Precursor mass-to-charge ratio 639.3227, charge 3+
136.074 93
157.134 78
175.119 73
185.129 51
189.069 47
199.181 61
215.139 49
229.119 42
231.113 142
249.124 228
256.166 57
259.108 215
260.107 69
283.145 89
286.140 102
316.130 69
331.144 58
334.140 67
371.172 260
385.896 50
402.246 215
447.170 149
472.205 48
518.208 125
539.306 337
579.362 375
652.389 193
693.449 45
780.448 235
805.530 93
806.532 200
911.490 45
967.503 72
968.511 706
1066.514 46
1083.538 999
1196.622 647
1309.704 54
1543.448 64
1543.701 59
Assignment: EFGMAAIIN[+0.9840]GMQLHGGLR
Confidence in the match: firm
Modifications: deamidation on N9
Intensity explained: 74%
Bond coverage: 11 of 17
Observed mass: 1914.946 Da
Order taken from the database: E1-G3, M4-A6, G15-L17
Annotation: [(1083.538, "y(10)"), (968.511, "y(9)"), (1196.622, "y(11)"), (539.306, "y(5)"), (780.448, "y(7)"), (249.124, "a(2)"), (259.108, "b(2)-H2O"), (402.246, "y(4)"), (652.389, "y(6)"), (447.170, "b(4)-H2O"), (518.208, "b(5)-H2O"), (286.140, "internal IN[+0.9840]G"), (157.134, "internal AI-CO"), (175.119, "y(1)"), (316.130, "b(3)-H2O"), (260.107, "internal MQ"), (334.140, "b(3)"), (331.144, "internal GMAA"), (256.166, "internal AAI"), (1309.704, "y(12)"), (185.129, "internal AI"), (189.069, "internal GM"), (1066.514, "y(10)-NH3"), (911.490, "y(8)"), (229.119, "internal IN[+0.9840]")]

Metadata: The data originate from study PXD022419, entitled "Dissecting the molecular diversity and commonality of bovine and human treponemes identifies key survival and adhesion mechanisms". The sample: organism: Treponema phagedenis; material: cell pellet. The protease used was trypsin. Mass spectrometer: Q Exactive.